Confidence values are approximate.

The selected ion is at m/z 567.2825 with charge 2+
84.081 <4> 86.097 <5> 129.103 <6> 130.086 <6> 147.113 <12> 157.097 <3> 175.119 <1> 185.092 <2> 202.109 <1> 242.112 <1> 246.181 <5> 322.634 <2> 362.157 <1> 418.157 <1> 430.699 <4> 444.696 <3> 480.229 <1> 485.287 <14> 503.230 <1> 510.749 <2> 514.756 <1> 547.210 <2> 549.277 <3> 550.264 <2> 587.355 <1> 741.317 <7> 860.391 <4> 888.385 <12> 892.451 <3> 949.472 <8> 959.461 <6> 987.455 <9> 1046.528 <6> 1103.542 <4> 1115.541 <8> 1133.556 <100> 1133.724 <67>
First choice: SPGPGEPPFVK and a sodium ion in place of a proton (+21.982 Da), position not fixed by the fragments
Probability correct: 90%
Observed mass: 1132.550 Da
Ion assignments:
mz,ion
147.11,y1
246.18,y2
587.36,y5
892.45,y8
949.47,y9
1046.53,y10
185.09,b2
242.11,b3
547.21,b6
741.32,b8
888.39,b9
987.46,b10
129.10,y1-H2O
130.09,y1-NH3
157.10,a2
860.39,a9
959.46,a10
1133.56,p
84.08,Imm-K-NH3

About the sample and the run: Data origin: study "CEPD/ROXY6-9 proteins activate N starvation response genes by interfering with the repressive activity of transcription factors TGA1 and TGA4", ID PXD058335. The sample is from Arabidopsis thaliana. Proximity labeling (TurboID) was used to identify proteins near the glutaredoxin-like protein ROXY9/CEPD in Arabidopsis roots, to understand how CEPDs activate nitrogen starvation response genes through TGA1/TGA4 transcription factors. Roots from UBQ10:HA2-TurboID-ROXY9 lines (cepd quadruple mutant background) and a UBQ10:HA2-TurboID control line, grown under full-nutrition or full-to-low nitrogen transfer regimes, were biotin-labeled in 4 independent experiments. Cleaved with trypsin. These spectra were measured on Q Exactive HF. Where isotope peaks gave a fragment's charge, it was converted to its singly charged m/z.